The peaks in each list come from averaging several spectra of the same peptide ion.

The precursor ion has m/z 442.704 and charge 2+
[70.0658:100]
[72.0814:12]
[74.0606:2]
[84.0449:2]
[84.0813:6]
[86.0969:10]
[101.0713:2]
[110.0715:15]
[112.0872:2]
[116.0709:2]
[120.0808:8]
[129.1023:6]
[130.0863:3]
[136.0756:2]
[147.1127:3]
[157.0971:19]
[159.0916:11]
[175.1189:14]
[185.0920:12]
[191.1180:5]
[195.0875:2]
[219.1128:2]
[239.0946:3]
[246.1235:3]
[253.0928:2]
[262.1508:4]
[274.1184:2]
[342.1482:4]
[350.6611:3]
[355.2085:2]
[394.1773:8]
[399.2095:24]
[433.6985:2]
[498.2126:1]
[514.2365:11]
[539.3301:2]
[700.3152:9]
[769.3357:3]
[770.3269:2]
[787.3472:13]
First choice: PSWDHSR [99%]
Modifications: none; Protein: D-mannonate oxidoreductase (uxuB, P39160); Residues: 14-20; Species: Escherichia coli; Order not shown by the fragments: none
Ions assigned: 70.0658 is imm(P); 399.2095 is y3; 157.0971 is a2; 110.0715 is imm(H); 175.1189 is y1; 787.3472 is y6; 185.0920 is b2; 514.2365 is y4; 159.0916 is imm(W); 700.3152 is y5; 394.1773 is y6++; 342.1482 is y5-NH3++; 262.1508 is y2; 246.1235 is internal SW-CO; 350.6611 is y5++; 769.3357 is y6-H2O; 112.0872 is imm(R-NH3); 770.3269 is y6-NH3; 274.1184 is internal SW; 253.0928 is internal DH; 433.6985 is precursor-H2O++

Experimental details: Taxon: Escherichia coli. Fragmentation was done with HCD.